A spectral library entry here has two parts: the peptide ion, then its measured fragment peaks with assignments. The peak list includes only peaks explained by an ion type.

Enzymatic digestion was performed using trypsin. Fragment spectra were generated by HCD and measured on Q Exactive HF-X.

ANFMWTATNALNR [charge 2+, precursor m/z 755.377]
    104.054 ... 3 imm M
    120.083 ... 23 imm F
    158.095 ... 4 a2
    159.094 ... 14 imm W
    169.063 ... 9 b2-NH3
    175.121 ... 8 y1
    186.090 ... 83 b2
    234.128 ... 3 int. NF-CO
    251.124 ... 7 int. FM-CO
    262.121 ... 4 int. NF
    272.139 ... 4 y2-NH3
    279.120 ... 5 int. FM
    288.138 ... 14 int. WT
    289.167 ... 8 y2
    290.138 ... 4 int. MW-CO
    305.164 ... 5 a3
    315.148 ... 2 b3-H2O
    316.132 ... 4 b3-NH3
    318.132 ... 4 int. MW
    333.160 ... 95 b3
    393.162 ... 4 int. NFM
    402.251 ... 7 y3
    419.182 ... 3 int. MWT
    436.208 ... 4 a4
    447.175 ... 4 b4-NH3
    464.203 ... 9 b4
    473.290 ... 7 y4
    514.772 ... 2 y9-H2O^2+
    515.268 ... 2 y9-NH3^2+
    587.333 ... 13 y5
    622.285 ... 3 a5
    633.257 ... 2 b5-NH3
    650.283 ... 8 b5
    688.384 ... 32 y6
    751.331 ... 2 b6
    759.420 ... 46 y7
    842.456 ... 3 y8-H2O
    860.469 ... 100 y8
    1028.539 ... 6 y9-H2O
    1046.551 ... 95 y9
    1160.567 ... 2 y10-NH3
    1177.592 ... 30 y10
    1324.673 ... 7 y11
Confidence: 99%